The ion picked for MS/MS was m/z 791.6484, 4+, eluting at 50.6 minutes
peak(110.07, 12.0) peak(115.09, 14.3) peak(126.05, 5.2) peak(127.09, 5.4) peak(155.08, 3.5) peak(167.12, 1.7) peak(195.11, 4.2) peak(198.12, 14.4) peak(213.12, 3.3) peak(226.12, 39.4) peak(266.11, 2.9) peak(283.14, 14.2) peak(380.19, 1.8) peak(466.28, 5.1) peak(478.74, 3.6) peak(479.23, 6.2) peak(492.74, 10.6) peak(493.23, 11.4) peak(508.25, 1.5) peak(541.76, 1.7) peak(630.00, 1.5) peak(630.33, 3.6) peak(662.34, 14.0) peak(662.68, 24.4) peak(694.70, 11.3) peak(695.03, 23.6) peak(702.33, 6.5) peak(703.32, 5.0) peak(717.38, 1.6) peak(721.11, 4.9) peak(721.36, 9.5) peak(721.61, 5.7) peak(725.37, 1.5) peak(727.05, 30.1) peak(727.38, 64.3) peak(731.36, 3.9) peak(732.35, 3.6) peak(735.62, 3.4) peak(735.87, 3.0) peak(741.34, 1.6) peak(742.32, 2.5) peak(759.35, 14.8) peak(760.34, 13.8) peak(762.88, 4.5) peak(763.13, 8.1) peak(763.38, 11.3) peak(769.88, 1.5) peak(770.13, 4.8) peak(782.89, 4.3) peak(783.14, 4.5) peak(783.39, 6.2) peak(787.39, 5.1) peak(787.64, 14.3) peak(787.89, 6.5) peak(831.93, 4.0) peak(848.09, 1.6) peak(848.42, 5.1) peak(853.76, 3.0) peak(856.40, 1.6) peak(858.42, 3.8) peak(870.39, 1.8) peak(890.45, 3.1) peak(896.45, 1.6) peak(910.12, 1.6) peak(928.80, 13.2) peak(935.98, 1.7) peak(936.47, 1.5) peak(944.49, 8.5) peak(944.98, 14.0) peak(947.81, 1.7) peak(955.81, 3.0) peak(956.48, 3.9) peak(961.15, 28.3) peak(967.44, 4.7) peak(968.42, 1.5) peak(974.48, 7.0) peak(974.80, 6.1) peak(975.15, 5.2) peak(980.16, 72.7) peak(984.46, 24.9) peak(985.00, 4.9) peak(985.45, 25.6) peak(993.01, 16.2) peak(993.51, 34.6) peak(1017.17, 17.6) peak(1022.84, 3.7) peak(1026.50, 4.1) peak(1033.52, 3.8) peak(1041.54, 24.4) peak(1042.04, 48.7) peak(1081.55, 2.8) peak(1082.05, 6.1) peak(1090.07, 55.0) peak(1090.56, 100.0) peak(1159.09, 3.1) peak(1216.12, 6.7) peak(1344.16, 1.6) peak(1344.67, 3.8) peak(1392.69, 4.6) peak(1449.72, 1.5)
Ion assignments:
213.12	y2
466.28	y4
717.38	y7
1449.72	y14
725.37	y14++
831.93	y16++
896.45	y17++
944.98	y18++
630.33	y18+++
993.51	y19++
662.68	y19+++
1042.04	y20++
695.03	y20+++
1090.56	y21++
727.38	y21+++
1159.09	y22++
1216.12	y24++
853.76	y25+++
1344.16	y26++
1392.69	y27++
928.80	y27+++
961.15	y28+++
721.11	y28++++
980.16	y29+++
1022.84	y30+++
226.12	b2
283.14	b3
380.19	b4
984.46	b10
492.74	b10++
195.11	y2-H2O
956.48	y9-NH3
478.74	y9-NH3++
936.47	y18-NH3++
985.00	y19-NH3++
1033.52	y20-NH3++
1082.05	y21-NH3++
266.11	b3-NH3
967.44	b10-NH3
198.12	a2
787.39	precursor-NH3++++
127.09	GP-CO internal
155.08	GP internal
508.25	PPQQG internal
110.07	imm H
721.36	y28++++ isotope
721.61	y28++++ 2nd isotope
787.64	precursor-NH3++++ isotope
787.89	precursor-NH3++++ 2nd isotope
1344.67	y26++ isotope
Candidate sequences:
  PQGPPQQGGHPPPPQ(+0.98)GRPQGPPQQGGHPRPP | 0.75
  PQGPPQQ(+0.98)GGHPPPPQGRPQGPPQQGGHPRPP | 0.05
  PQGPPQ(+0.98)QGGHPPPPQGRPQGPPQQGGHPRPP | 0.05
  PQGPPQQGGHPPPPQGRPQGPPQ(+0.98)QGGHPRPP | 0.05
From protein: Salivary acidic proline-rich phosphoprotein 1/2 (PRH1, P02810)
Organism: Homo sapiens

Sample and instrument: The sample is from Homo sapiens. Experimental condition: material: stimulated saliva; extract: LysC and trypsin digest; method: nano-LC C18 reversed phase, Q Exactive HF, top12 DDA HCD. Fragment ions were generated by HCD.